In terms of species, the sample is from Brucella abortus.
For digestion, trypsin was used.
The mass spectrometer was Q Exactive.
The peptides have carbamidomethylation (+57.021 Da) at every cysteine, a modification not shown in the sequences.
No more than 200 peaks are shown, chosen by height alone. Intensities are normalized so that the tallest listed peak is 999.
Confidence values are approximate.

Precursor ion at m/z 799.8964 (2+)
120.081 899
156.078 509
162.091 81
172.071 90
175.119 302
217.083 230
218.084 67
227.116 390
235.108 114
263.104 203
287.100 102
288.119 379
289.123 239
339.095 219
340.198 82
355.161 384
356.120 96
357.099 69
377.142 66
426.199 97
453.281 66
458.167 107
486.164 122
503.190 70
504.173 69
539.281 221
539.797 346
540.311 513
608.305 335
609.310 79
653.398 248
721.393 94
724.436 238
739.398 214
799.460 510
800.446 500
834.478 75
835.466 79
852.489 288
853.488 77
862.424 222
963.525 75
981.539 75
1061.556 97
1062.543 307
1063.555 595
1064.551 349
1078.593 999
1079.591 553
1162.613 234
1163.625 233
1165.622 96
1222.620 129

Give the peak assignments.
imm F at 120.081, y1 at 156.078, internal-NG at 172.071, y2 at 227.116, a2 at 235.108, b2 at 263.104, internal-DNG at 287.100, y3 at 340.198, internal-PEQ at 355.161, b3 at 377.142, internal-PEQA at 426.199, y4 at 453.281, b5-H2O at 503.190, b5-NH3 at 504.173, internal-PEQAL at 539.281, y10 2+ at 539.797, y5 at 540.311, y6 at 653.398, y7 at 724.436, y8-H2O at 834.478, y8-NH3 at 835.466, y8 at 852.489, y8 M+1 at 853.488, y9-H2O at 963.525, y9 at 981.539, y10-NH3 at 1061.556, y10 at 1078.593, y10 M+1 at 1079.591, y11 at 1165.622, y12 at 1222.620

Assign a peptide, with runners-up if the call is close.
FDNGSPEQALSLIAH, confident, 99%

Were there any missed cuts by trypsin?
No missed sites.

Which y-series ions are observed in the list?
y1, y2, y3, y4, y5, y6, y7, y8, y9, y10, y11 and y12.